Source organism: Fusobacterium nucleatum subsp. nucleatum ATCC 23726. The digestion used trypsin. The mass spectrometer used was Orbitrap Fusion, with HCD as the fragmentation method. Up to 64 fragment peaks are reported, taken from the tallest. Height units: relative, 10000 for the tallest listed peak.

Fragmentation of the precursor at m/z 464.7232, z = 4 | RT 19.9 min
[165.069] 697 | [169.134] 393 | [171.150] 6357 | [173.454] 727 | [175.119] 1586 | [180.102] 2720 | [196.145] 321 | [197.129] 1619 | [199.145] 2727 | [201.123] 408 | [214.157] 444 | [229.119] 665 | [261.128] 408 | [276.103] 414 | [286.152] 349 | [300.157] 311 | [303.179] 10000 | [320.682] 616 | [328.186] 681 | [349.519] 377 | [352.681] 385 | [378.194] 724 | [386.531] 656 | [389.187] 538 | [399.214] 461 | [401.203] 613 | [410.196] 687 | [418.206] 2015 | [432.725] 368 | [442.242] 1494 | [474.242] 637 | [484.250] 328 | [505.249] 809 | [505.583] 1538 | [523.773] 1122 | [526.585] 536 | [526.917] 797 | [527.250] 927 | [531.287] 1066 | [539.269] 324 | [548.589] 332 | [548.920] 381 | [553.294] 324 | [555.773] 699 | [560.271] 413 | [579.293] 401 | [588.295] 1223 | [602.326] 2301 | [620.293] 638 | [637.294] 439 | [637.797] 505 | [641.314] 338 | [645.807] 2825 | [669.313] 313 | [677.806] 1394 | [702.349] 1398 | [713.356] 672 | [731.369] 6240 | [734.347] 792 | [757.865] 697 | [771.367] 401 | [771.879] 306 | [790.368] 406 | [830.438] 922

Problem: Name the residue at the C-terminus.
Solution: It is arginine (R).

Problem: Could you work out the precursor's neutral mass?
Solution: Multiplying (m/z − 1.00728) by 4 gives a neutral mass of 1854.864 Da.

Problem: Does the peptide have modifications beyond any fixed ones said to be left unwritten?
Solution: Yes, modified as follows: oxidation on M2 and oxidation on M11.

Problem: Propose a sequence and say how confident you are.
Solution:
1. LM[Oxidation]QIDEYKDRM[Oxidation]PER	high

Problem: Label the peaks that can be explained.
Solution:
175.119  y1 +R
352.681  y5²⁺
410.196  y6²⁺ +D
474.242  y7²⁺ +K
555.773  y8²⁺ +Y
620.293  y9²⁺ +E
677.806  y10²⁺ +D
734.347  y11²⁺ +I
261.128  b2 +LM[Oxidation]
389.187  b3 +Q
286.152  y2-H2O
484.250  y4-CH4SO
320.682  y5-CH4SO²⁺
378.194  y6-CH4SO²⁺
442.242  y7-CH4SO²⁺
523.773  y8-CH4SO²⁺
588.295  y9-CH4SO²⁺
702.349  y11-CH4SO²⁺
197.129  b2-CH4SO
645.807  b10-H2O²⁺

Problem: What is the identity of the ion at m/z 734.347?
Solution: At m/z 734.347 the ion is y11²⁺, which denotes the last 11 residues (IDEYKDRMPER), charge 2+.

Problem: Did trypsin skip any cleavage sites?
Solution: Yes; the enzyme missed 2, after K8 and R10.

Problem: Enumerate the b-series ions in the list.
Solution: b2 and b3.